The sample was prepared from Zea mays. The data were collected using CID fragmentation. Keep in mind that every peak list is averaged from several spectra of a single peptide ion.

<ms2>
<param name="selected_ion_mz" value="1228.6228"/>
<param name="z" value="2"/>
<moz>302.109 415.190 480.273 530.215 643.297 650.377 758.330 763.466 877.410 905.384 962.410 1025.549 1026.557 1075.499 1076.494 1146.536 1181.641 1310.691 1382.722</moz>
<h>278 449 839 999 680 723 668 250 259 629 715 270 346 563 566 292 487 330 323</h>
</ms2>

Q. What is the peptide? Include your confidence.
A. DWIDIDFGIAEGVDFIAVSFVK - 99%

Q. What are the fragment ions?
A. 480.273 y4; 650.377 y6; 763.466 y7; 1025.549 y9; 1181.641 y11; 1310.691 y12; 302.109 b2; 415.190 b3; 530.215 b4; 643.297 b5; 758.330 b6; 905.384 b7; 962.410 b8; 1075.499 b9; 1146.536 b10; 1026.557 y9 iso1; 1076.494 b9 iso1

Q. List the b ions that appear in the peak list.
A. b2, b3, b4, b5, b6, b7, b8, b9 and b10.